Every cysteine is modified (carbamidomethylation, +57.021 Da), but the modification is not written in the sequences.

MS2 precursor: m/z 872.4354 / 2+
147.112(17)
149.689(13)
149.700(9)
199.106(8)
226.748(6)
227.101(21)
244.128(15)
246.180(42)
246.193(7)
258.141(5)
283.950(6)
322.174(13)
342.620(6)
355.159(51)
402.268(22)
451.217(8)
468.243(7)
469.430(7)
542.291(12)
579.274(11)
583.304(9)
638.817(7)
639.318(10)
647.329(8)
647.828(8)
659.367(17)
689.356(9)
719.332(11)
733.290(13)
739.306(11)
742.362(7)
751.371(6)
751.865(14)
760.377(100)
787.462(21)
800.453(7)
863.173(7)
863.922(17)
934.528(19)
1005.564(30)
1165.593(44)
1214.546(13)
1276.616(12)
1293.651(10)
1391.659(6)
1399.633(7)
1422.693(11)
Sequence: (-17.03)-QLPEQCAFKEQGVVK (0.99)
Modified residues: cyclisation to pyroglutamate on the N-terminus | Chemical formula: C77H122N20O24S | Mass error: -5.7 ppm | Bonds covered: 13 of 14 | Residues whose order the peaks leave open: Q1-L2
Matched peaks: 147.112 = y1 | 199.106 = internal PE-CO | 227.101 = internal PE | 246.180 = y2 | 258.141 = internal KE | 322.174 = b3 | 355.159 = internal PEQ | 402.268 = y4 | 451.217 = b4 | 468.243 = internal LPEQ | 579.274 = b5 | 583.304 = y10²⁺ | 638.817 = y11-NH3²⁺ | 639.318 = y11-NH3²⁺ M+1 | 647.329 = y11²⁺ | 647.828 = y11²⁺ M+1 | 659.367 = y6 | 733.290 = internal PEQCAF | 739.306 = b6 | 751.371 = y13-H2O²⁺ | 751.865 = y13-NH3²⁺ | 760.377 = y13²⁺ | 787.462 = y7 | 863.922 = prec-NH3²⁺ | 934.528 = y8 | 1005.564 = y9 | 1165.593 = y10 | 1214.546 = b10 | 1276.616 = y11-NH3 | 1293.651 = y11 | 1399.633 = b12 | 1422.693 = y12

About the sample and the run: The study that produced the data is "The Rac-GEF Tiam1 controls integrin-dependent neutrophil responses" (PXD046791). The sample was taken from Mus musculus. Experimental condition: material: neutrophils; treatment: fMLP; bait GST-Rac1-G15A; extract: GST-Rac1-G15A pull-down, high-pH reversed-phase fractions. Protein digestion was performed with trypsin. Recorded with HCD fragmentation (instrument: Orbitrap Fusion Lumos).